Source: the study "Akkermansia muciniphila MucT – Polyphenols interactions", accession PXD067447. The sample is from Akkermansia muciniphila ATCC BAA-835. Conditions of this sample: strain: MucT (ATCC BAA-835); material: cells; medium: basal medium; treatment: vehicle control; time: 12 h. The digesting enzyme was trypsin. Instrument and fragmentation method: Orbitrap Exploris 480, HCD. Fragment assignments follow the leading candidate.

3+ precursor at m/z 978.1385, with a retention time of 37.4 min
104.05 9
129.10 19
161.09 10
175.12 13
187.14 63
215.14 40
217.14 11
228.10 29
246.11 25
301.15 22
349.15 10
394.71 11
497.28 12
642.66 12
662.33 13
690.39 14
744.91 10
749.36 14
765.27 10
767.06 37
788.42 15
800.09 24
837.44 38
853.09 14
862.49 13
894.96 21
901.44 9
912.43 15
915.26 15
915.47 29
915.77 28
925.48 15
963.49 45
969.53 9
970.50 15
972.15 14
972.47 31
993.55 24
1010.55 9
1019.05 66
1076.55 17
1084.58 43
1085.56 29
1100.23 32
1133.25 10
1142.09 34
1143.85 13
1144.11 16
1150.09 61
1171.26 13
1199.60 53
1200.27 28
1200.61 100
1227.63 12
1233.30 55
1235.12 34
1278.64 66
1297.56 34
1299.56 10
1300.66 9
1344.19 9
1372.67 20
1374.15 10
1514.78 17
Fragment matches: y1 +R 175.12, y8 993.55, y8²⁺ 497.28, y14²⁺ 862.49, y17²⁺ +PSE 1019.05, y18²⁺ +M 1084.58, y19²⁺ +D 1142.09, y20²⁺ +D 1199.60, y21²⁺ +A 1235.12, y22²⁺ +S 1278.64, y24²⁺ +GM 1372.67, b3 +STG 246.11, b8 765.27, y17-NH3²⁺ 1010.55, b3-H2O 228.10, a2 161.09, precursor-H2O³⁺ 972.15, precursor-NH3³⁺ 972.47, int. AYN 349.15, imm M 104.05
Call: STGMSADDMPSEFRKALDAYNKTLQR
Estimated confidence: 90%
Molecular formula: C123H198N36O43S2
Cleavages seen: 11 of 25
From protein: Secreted protein (Amuc_1986, B2UNT1)
Residues whose order the peaks leave open: S1-T2, P10-E12, F13-D18, A19-Q25